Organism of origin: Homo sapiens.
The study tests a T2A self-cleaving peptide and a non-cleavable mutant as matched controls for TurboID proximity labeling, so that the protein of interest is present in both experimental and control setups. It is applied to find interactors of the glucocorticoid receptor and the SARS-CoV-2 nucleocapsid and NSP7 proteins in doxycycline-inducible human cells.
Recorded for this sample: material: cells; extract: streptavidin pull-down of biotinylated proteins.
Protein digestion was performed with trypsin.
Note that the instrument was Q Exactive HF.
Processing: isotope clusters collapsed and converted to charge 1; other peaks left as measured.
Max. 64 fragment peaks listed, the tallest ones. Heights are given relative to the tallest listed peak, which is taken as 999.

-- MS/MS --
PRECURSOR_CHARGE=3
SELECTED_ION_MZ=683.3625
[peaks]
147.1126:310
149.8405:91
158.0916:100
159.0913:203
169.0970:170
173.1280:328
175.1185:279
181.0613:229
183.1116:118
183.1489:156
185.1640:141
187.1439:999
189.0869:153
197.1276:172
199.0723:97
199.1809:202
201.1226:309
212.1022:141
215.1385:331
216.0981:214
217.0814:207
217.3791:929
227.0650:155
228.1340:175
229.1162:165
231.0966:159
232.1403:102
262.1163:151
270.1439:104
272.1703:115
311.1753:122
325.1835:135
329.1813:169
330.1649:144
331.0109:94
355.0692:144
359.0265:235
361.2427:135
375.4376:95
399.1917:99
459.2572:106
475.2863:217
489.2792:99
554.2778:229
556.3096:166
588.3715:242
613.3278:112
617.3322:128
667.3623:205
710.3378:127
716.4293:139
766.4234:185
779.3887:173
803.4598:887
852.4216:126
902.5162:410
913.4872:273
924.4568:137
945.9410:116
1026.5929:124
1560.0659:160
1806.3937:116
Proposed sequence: TLDSVTELASEVSQLNTIK
Reliability: very high
Runners-up: -
Chemical formula: C87H150N22O34
Theoretical neutral mass: 2047.0685 Da
Mass error: -1.4 ppm
Matched intensity: 29%
From protein: Thyroid receptor-interacting protein 11 (TRIP11, Q15643)
Protein positions: 887-905
Neutral mass: 2047.066 Da
Residues whose order the peaks leave open: T1-L2, S4-V12, T17-I18
Peak labels: {"147.1126": "y1", "361.2427": "y3", "475.2863": "y4", "588.3715": "y5", "716.4293": "y6", "803.4598": "y7", "215.1385": "b2", "330.1649": "b3", "197.1276": "b2-H2O", "187.1439": "a2", "329.1813": "internal SQL"}